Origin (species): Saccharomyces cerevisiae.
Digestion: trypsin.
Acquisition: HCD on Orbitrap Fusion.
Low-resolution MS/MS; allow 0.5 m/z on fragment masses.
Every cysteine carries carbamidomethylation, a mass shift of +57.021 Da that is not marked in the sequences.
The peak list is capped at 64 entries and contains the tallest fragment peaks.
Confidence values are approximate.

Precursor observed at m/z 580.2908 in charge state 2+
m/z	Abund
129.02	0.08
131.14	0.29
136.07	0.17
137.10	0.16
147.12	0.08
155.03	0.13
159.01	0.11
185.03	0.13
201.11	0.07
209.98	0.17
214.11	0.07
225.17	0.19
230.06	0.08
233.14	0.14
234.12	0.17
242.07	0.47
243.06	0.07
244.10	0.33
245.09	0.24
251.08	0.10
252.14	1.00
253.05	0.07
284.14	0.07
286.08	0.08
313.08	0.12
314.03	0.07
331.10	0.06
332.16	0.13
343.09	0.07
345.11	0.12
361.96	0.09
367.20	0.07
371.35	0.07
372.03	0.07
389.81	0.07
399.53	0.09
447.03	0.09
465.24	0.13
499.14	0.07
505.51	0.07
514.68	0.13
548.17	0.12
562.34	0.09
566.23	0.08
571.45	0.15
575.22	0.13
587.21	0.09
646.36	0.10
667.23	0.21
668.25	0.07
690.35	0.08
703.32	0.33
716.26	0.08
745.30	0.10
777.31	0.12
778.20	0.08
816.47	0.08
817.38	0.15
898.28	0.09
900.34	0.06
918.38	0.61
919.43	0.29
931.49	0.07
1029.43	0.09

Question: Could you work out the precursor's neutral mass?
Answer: By the relation M = (m/z − 1.00728) × 2, M is 1158.567 Da.

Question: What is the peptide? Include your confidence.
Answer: {"IQTTEGYDPK[Label:13C(6)15N(2)]": "confident"}

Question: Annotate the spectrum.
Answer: immonium Y (136.07), y1 (155.03), a2 (214.11), b2-NH3 (225.17), y2-H2O (234.12), b2 (242.07), y2 (252.14), b3 (343.09), y3 (367.20), p-H2O^2 (571.45), y5 (587.21), y6 (716.26), y7 (817.38), y8-H2O (900.34), y8 (918.38), y8 isotope (919.43), y9-NH3 (1029.43)

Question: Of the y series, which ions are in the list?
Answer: y1, y2, y3, y5, y6, y7 and y8.